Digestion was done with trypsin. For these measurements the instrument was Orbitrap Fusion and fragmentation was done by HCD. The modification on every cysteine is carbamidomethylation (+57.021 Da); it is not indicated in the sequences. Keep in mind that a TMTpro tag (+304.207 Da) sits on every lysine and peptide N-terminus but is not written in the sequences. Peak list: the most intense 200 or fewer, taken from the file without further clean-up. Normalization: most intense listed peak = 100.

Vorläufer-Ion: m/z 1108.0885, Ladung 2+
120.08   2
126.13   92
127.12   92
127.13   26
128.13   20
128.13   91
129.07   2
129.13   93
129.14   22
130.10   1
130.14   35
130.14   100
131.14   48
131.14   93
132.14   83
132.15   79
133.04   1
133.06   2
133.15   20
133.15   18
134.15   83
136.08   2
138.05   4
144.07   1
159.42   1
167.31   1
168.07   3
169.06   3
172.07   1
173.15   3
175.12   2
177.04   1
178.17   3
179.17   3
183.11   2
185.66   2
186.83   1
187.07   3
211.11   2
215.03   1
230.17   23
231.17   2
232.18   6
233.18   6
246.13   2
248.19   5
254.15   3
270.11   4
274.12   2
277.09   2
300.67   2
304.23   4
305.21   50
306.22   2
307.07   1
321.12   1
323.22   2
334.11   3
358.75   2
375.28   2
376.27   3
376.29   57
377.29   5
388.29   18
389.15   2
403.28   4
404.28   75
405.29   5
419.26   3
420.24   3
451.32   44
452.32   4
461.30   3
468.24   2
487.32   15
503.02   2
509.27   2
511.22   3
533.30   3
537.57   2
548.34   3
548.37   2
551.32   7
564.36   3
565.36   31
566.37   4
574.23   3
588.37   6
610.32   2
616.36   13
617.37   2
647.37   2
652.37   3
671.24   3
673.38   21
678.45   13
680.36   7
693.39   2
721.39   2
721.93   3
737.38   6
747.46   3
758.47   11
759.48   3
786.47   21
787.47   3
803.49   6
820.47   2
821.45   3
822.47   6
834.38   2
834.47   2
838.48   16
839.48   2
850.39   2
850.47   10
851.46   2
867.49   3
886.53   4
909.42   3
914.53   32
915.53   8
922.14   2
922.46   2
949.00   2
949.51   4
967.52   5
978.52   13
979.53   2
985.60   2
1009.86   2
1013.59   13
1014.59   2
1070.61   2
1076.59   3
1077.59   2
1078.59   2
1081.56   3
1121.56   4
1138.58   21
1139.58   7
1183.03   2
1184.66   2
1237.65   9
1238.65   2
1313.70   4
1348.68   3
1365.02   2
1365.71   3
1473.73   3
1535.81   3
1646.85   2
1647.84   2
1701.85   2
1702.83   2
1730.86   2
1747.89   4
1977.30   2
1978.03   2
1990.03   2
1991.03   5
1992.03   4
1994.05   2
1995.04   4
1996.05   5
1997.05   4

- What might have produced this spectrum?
  VM[Oxidation]EGLQVGNECLNK
Estimated confidence: 99%

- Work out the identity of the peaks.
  {"126.13": "tag reporter", "127.12": "tag reporter", "127.13": "tag reporter", "128.13": "tag reporter", "128.13": "tag reporter", "129.13": "tag reporter", "129.14": "tag reporter", "130.14": "tag reporter", "130.14": "tag reporter", "131.14": "tag reporter", "131.14": "tag reporter", "132.14": "tag reporter", "132.15": "tag reporter", "133.04": "immonium C(cam)", "133.15": "tag reporter", "133.15": "tag reporter", "134.15": "tag reporter", "169.06": "internal-EG-H2O", "172.07": "internal-GN", "187.07": "internal-EG", "246.13": "internal-CL-CO", "274.12": "internal-CL", "277.09": "internal-M[Oxidation]E", "305.21": "cleaved tag", "306.22": "cleaved tag isotope", "334.11": "internal-M[Oxidation]EG", "376.29": "a(1)", "377.29": "a(1) isotope", "404.28": "b(1)", "405.29": "b(1) isotope", "451.32": "y(1)", "452.32": "y(1) isotope", "487.32": "b(2)-CH4SO", "548.34": "y(2)-NH3", "551.32": "b(2)", "565.36": "y(2)", "566.37": "y(2) isotope", "610.32": "y(8)-H2O^2", "616.36": "b(3)-CH4SO", "617.37": "b(3)-CH4SO isotope", "652.37": "a(3)", "673.38": "b(4)-CH4SO", "678.45": "y(3)", "680.36": "b(3)", "737.38": "b(4)", "786.47": "b(5)-CH4SO", "787.47": "b(5)-CH4SO isotope", "820.47": "y(4)-H2O", "821.45": "y(4)-NH3", "822.47": "a(5)", "838.48": "y(4)", "839.48": "y(4) isotope", "850.47": "b(5)", "851.46": "b(5) isotope", "914.53": "b(6)-CH4SO", "915.53": "b(6)-CH4SO isotope", "949.51": "y(5)-H2O", "967.52": "y(5)", "978.52": "b(6)", "979.53": "b(6) isotope", "1013.59": "b(7)-CH4SO", "1014.59": "b(7)-CH4SO isotope", "1081.56": "y(6)", "1121.56": "y(7)-NH3", "1138.58": "y(7)", "1139.58": "y(7) isotope", "1184.66": "b(9)-CH4SO", "1237.65": "y(8)", "1238.65": "y(8) isotope", "1313.70": "b(10)-CH4SO", "1348.68": "y(9)-NH3", "1365.71": "y(9)", "1473.73": "b(11)-CH4SO", "1535.81": "y(11)", "1646.85": "y(12)-H2O", "1647.84": "y(12)-NH3", "1747.89": "y(13)-CH4SO"}

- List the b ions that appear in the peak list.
  b1, b2, b3, b4, b5 and b6.

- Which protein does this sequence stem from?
  Charged multivesicular body protein 6 (Chmp6, A0A8I6AQ75), residues 100 to 113.